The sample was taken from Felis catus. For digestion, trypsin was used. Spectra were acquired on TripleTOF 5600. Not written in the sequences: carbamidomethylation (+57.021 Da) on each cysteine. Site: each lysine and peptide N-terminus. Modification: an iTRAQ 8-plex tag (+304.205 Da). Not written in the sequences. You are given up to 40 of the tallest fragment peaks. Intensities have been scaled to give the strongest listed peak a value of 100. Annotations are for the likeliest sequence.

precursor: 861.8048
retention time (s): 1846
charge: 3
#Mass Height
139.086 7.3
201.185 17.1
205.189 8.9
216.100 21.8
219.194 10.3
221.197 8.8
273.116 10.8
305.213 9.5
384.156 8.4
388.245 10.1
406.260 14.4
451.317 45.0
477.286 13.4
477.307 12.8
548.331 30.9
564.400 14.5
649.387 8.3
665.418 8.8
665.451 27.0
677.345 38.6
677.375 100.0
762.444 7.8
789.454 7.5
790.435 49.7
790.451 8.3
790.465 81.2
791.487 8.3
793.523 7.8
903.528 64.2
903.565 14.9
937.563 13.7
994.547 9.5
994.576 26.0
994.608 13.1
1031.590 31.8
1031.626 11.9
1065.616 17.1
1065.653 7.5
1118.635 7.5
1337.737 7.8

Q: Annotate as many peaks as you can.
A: [(451.317, "y1 +K"), (564.400, "y2 +L"), (665.451, "y3 +T"), (793.523, "y4 +Q"), (937.563, "y6 +GS"), (994.576, "y7 +G"), (1065.616, "y8 +A"), (1337.737, "y11 +GSQ"), (406.260, "b1 +T"), (548.331, "b3 +AA"), (677.375, "b4 +E"), (790.465, "b5 +L"), (903.528, "b6 +L"), (1031.590, "b7 +Q"), (1118.635, "b8 +S"), (305.213, "whole tag")]

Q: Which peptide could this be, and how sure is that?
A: TAAELLQSQGSQAGGSQTLK (confidence 99%)

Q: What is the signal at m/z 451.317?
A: m/z 451.317 is identified as y1, representing the last residue (K), charge 1+.

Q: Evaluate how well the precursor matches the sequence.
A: With a calculated m/z of 861.8114, the error comes to -7.7 ppm.

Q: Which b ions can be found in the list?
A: b1, b3, b4, b5, b6, b7 and b8.